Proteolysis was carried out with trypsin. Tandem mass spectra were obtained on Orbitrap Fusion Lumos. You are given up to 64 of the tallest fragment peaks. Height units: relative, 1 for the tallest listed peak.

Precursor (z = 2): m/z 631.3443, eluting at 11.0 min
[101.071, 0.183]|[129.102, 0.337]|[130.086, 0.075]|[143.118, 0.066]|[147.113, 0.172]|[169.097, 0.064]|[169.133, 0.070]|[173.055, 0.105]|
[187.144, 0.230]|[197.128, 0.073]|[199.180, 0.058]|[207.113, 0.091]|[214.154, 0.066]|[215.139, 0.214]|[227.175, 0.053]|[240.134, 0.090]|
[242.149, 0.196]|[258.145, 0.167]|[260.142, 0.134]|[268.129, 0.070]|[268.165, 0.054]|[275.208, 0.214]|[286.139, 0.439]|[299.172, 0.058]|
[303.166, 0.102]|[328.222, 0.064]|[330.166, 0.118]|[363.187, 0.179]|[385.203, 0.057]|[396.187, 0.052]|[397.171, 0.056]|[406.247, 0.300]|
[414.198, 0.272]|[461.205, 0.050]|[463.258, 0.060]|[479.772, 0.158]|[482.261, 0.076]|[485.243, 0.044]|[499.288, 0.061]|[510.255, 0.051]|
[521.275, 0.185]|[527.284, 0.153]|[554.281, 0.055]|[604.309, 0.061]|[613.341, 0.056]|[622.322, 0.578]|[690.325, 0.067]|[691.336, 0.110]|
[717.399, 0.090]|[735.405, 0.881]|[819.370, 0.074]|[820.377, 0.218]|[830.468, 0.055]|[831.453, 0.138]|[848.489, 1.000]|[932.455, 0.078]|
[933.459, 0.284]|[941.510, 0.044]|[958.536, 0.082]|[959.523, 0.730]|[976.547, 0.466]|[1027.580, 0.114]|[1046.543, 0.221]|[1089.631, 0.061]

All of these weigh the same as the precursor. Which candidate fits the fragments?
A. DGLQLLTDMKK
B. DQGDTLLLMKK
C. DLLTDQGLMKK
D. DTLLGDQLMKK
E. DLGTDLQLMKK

Answer A: DGLQLLTDMKK. Match counts for b and y ions: 13 for A, 3 for B, 3 for C, 4 for D and 5 for E.

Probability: 0.99
Explained peaks: Imm-Q (101.071), y1-H2O (129.102), y1-NH3 (130.086), y1 (147.113), b2 (173.055), internal LT-CO (187.144), internal LT-H2O (197.128), internal LL-CO (199.180), internal LQ-CO (214.154), internal LT (215.139), internal LL (227.175), internal LQ (242.149), a3 (258.145), internal MK (260.142), b3-H2O (268.129), y2 (275.208), b3 (286.139), internal GLQ (299.172), internal LLT (328.222), internal LTD (330.166), b4-H2O (396.187), b4-NH3 (397.171), y3 (406.247), b4 (414.198), internal LTDM (461.205), y8-H2O²⁺ (479.772), a5 (499.288), b5-NH3 (510.255), y4 (521.275), b5 (527.284), y5-H2O (604.309), y5 (622.322), y6-H2O (717.399), y6 (735.405), y7 (848.489), y8-H2O (958.536), y8-NH3 (959.523), y8 (976.547), y9 (1089.631)